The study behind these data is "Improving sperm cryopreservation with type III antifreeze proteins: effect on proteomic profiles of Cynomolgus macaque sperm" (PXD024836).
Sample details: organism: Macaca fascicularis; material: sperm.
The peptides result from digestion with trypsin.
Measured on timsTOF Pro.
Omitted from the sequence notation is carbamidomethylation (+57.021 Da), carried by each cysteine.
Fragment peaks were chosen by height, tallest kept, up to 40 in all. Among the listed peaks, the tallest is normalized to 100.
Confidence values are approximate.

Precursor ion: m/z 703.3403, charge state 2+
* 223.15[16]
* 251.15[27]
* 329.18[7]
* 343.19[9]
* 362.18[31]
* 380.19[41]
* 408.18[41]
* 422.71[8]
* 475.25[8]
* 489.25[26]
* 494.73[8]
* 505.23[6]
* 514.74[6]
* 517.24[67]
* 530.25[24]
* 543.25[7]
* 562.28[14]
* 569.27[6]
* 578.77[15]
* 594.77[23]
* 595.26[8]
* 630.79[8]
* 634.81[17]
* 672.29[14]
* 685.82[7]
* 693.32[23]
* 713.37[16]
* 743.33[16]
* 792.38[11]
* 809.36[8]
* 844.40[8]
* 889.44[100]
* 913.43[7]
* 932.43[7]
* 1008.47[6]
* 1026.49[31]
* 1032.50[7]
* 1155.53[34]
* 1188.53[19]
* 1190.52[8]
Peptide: HIEHPVMSGAEAK
Probability: 0.99
Mods: none; Error: -11.3 ppm; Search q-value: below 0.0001; Measured neutral mass: 1404.666 Da
Peak assignments: y5 = 475.25, y6 = 562.28, y7 = 693.32, y8 = 792.38, y9 = 889.44, y10 = 1026.49, y11 = 1155.53, y12^2 = 634.81, b2 = 251.15, b3 = 380.19, b4 = 517.24, b6 = 713.37, b7 = 844.40, b7^2 = 422.71, b9^2 = 494.73, b10^2 = 530.25, b11 = 1188.53, b11^2 = 594.77, y3-18 = 329.18, y10-18 = 1008.47, y10-17^2 = 505.23, y11-18^2 = 569.27, b3-18 = 362.18, b8-18 = 913.43, a2 = 223.15, a4 = 489.25, int PVMSGA = 543.25